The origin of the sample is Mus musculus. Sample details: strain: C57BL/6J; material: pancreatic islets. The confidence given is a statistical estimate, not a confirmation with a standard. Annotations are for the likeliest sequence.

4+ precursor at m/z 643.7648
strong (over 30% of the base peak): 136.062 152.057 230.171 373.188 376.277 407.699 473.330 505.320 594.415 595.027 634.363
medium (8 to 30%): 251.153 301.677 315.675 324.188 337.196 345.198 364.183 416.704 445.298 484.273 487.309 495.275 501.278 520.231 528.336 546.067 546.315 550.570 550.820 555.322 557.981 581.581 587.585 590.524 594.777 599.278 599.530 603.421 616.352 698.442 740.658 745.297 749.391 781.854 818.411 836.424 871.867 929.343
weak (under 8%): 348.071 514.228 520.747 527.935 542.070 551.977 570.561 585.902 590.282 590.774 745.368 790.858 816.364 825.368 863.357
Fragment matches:
  376.277 y1
  505.320 y2
  634.363 y3
  749.391 y4
  836.424 y5
  345.198 b1
  251.153 b2^2
  315.675 b3^2
  745.368 b4
  373.188 b4^2
  487.309 y2-H2O
  616.352 y3-H2O
  818.411 y5-H2O
  781.854 y11-H3PO4^2
  484.273 b2-NH3
  364.183 b4-H2O^2
  407.699 b5-H3PO4^2
  520.747 b7-H3PO4^2
  230.171 intact tag
Suggested sequence: (tmt)-DREDS(ph)PERC(cam)S(ph)DSDEEK(tmt)
Assignment confidence: 60%
Could also be: (tmt)-DREDS(ph)PERC(cam)SDS(ph)DEEK(tmt) 35%
Protein: Clathrin interactor 1 (Clint1, Q99KN9) | Location: 231-246 | Taxon: Mus musculus | Neutral mass: 2571.030 Da